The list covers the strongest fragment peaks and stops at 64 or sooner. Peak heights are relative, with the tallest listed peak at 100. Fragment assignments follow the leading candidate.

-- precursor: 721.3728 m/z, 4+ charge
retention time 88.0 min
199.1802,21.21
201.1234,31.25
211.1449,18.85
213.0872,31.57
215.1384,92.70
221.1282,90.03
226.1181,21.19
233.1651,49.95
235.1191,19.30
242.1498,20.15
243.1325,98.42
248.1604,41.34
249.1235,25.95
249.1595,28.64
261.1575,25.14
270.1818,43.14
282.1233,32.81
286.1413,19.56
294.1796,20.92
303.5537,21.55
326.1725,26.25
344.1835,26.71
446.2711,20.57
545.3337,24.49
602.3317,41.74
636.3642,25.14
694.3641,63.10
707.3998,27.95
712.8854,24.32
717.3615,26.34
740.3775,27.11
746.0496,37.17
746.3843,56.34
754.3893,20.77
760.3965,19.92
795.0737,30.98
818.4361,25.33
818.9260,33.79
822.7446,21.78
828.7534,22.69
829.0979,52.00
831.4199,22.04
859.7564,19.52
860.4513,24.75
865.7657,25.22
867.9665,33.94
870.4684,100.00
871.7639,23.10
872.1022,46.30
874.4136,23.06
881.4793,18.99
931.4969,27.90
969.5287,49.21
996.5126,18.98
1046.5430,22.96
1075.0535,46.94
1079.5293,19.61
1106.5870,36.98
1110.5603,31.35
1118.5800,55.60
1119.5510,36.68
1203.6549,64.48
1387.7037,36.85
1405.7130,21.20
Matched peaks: 248.1604 is y2, 636.3642 is y5, 707.3998 is y6, 870.4684 is y7, 969.5287 is y8, 1106.5870 is y9, 1203.6549 is y10, 602.3317 is y10++, 1405.7130 is y11, 931.4969 is y15++, 1046.5430 is y17++, 1075.0535 is y18++, 1118.5800 is y19++, 746.0496 is y19+++, 795.0737 is y20+++, 828.7534 is y21+++, 871.7639 is y22+++, 270.1818 is b3, 1387.7037 is y11-H2O, 694.3641 is y11-H2O++, 874.4136 is b9-H2O, 831.4199 is b15-H2O++, 1079.5293 is b19-H2O++, 746.3843 is y19+++ M+1, 872.1022 is y22+++ M+1
Possible peptides:
- GVLETFSGTETNKIW[Oxidation]PHVYAFLQTK, probability 85%
- something unlisted, probability 15%
Mods: oxidation on W15
Bonds covered: 15 of 24
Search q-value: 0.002
Protein match: GTP:AMP phosphotransferase AK3, mitochondrial (AK3, P08760)
Residues: 191-215
Measured neutral mass: 2881.462 Da
Residues the ladder does not order: G1-L3, T9-E10, T11-I14, F21-Q23, T24-K25

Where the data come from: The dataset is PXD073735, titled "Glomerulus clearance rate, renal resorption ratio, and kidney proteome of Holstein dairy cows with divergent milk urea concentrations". The sample was taken from Bos taurus. Recorded for this sample: strain: German Holstein; material: kidney cortex and medulla; medium: total mixed ration, 15% crude protein. The proteins underwent trypsin digestion. Spectra from Q Exactive HF.